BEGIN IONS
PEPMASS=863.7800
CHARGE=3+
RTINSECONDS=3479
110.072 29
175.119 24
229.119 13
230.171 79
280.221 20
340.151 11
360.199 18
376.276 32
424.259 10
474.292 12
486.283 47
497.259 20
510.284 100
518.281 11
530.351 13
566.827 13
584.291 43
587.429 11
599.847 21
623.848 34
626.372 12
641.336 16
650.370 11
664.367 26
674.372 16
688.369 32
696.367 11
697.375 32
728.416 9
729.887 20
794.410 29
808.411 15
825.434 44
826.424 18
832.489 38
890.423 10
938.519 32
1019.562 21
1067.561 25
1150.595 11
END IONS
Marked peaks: 175.12 y1 +R; 360.20 y3 +AN; 497.26 y4 +H; 584.29 y5 +S; 697.38 y6 +L; 825.43 y7 +Q; 938.52 y8 +I; 1067.56 y9 +E; 587.43 b1 +(tmt)-K(tmt); 424.26 b3++ +ME; 1019.56 b5 +GD; 510.28 b5++; 566.83 b6++ +L; 623.85 b7++ +N; 688.37 b8++ +E; 808.41 y7-NH3; 1150.60 y10-CH4SO; 229.12 DL internal; 110.07 Imm-H; 230.17 whole tag
Possible identities: {"(tmt)-K(tmt)MEGDLNEM(ox)EIQLSHANR": "99%"}
Elemental formula: C102[13C]8H183N29[15N]2O36S2 | Error: +3.4 ppm | Intensity explained: 61% | Cleavages seen: 14 of 17 | Order not fixed by the main ion series: M2-E3, G4-D5, A16-N17

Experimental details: Sample source (organism): Mus musculus. Proteolysis: trypsin. Tandem mass spectra were obtained on Q Exactive HF.